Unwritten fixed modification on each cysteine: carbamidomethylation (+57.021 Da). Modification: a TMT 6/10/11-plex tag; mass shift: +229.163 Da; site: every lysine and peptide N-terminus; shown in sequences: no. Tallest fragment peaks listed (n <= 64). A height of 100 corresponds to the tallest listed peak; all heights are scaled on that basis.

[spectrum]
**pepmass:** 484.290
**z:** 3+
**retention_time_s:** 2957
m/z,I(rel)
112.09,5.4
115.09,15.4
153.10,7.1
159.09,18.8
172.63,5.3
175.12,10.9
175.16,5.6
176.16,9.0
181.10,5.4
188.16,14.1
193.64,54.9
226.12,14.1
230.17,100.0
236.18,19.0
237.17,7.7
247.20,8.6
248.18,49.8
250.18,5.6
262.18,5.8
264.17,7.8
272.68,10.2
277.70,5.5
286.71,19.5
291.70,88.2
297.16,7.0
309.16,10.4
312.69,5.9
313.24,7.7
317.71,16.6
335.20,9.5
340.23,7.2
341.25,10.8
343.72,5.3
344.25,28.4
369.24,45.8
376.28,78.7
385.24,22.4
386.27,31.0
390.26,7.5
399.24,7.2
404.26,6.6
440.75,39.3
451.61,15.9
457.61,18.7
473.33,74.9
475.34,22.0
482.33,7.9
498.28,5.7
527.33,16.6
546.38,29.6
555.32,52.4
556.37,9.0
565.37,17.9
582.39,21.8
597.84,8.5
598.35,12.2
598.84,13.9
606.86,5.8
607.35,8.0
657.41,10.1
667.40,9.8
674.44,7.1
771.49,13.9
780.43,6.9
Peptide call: RLT(ph)PQAVK
Probability: 99%
Modified residues: phosphorylation on T3 | Matched intensity: 40% | Backbone bonds with an ion: 7 of 7 | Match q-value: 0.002 | Species: Homo sapiens
Ions assigned: 376.28 [y1]; 475.34 [y2]; 546.38 [y3]; 674.44 [y4]; 771.49 [y5]; 386.27 [b1]; 193.64 [b1(2+)]; 250.18 [b2(2+)]; 657.41 [y4-17]; 482.33 [b2-17]; 582.39 [b3-98]; 291.70 [b3-98(2+)]; 340.23 [b4-98(2+)]; 404.26 [b5-98(2+)]; 297.16 [internal PQA]; 112.09 [imm R-17]; 230.17 [intact tag]

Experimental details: The sample analysed here came from Homo sapiens. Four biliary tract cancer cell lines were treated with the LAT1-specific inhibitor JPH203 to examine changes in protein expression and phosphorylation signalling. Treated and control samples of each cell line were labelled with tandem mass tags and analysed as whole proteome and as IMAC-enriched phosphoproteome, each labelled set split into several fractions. The sample: strain: KKU-213; material: biliary tract cancer cells; extract: IMAC phosphopeptide enrichment. Peptides were produced with trypsin as the protease. Acquired on Q Exactive.